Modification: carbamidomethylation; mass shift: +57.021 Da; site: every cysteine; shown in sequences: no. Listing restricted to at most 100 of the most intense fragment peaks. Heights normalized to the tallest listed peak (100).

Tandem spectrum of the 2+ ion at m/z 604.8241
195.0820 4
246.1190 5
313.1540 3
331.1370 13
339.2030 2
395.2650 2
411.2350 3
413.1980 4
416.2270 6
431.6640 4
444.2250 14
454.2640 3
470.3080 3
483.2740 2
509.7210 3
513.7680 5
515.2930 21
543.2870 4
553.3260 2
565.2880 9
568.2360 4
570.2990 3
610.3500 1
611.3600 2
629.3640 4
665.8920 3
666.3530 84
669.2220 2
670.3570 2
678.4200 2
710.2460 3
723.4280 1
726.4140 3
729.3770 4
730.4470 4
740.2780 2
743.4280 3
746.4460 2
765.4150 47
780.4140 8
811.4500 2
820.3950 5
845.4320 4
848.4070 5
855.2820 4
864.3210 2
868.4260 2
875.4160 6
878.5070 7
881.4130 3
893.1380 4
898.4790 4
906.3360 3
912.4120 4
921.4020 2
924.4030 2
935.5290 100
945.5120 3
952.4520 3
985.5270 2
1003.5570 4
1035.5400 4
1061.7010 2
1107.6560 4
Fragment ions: {"y4": 411.2350, "y7": 666.3530, "y8": 765.4150, "y9": 878.5070, "y10": 935.5290, "b3": 331.1370, "b4": 444.2250, "b5": 543.2870, "b8-H2O": 780.4140, "a2": 246.1190, "a4": 416.2270, "a5": 515.2930, "int PSAVV": 454.2640}
Best match: SWGIVPSAVVGH (fair)
Observed mass: 1207.634 Da

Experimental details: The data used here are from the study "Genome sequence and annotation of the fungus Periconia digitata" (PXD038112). The analysed material came from Periconia digitata. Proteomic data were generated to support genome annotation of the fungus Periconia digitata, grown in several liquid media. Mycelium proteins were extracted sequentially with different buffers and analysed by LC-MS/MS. The sample: strain: Y3 (CNCM I-4278); material: mycelium. Digestion was done with trypsin. Spectra from timsTOF Pro.